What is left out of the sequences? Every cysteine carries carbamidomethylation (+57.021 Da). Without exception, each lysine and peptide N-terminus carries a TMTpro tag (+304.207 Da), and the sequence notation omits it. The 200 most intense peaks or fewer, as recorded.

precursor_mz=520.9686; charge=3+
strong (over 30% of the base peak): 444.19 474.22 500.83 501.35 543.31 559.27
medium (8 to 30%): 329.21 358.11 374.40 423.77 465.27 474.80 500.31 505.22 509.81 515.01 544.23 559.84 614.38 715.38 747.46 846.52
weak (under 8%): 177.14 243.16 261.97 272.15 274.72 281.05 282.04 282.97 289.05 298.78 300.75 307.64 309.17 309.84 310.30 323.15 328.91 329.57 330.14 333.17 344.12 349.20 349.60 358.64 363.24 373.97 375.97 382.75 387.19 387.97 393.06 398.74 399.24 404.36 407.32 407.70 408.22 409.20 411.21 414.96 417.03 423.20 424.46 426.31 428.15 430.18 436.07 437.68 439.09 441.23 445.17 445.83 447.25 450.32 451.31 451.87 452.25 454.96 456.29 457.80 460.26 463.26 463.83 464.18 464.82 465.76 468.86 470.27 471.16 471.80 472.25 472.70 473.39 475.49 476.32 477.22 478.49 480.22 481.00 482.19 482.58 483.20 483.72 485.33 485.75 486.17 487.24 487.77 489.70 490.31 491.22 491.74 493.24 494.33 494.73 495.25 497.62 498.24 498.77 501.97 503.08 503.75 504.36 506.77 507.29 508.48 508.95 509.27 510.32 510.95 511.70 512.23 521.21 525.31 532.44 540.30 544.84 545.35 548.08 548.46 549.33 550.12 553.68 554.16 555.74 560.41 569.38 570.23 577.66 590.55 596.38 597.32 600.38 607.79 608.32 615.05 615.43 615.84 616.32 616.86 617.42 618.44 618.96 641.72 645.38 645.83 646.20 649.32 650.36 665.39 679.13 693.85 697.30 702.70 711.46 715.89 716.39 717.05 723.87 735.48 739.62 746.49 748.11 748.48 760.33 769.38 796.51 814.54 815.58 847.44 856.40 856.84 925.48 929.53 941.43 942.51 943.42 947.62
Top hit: VTLEVTAVDGPR
Probability: 99%
Mods: only the fixed ones; Calculated mass: 1559.8844 Da; Precursor error: -0.3 ppm; Share of listed intensity explained: 65%; Cleavages seen: 9 of 11; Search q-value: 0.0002; Neutral mass: 1559.884 Da; Order not shown by the fragments: V1-T2, P11-R12
Peak labels:
y2 272.15
y3 329.21
y7++ 358.11
b4++ 374.40
y8++ 407.70
b5++ 423.77
y4 444.19
y4 isotope 445.17
b6-H2O++ 465.27
y9++ 472.25
b6++ 474.22
b7-H2O++ 500.83
b2 505.22
b7++ 509.81
p-H2O+++ 515.01
y5 543.31
y5 isotope 544.23
b8++ 559.27
y6 614.38
b9++ 616.86
b3 618.44
b10++ 645.38
y7 715.38
b4 747.46
y8 814.54
y8 isotope 815.58
b5 846.52
b5 isotope 847.44

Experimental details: Organism(s): Streptomyces formicae. Sample conditions: material: whole-cell biomass; medium: SFM agar; time: 5 days growth. The digesting enzyme was trypsin. Instrument used: Orbitrap Eclipse. Fragmentation used: CID. Fragment masses are of low resolution, good to about 0.5 m/z.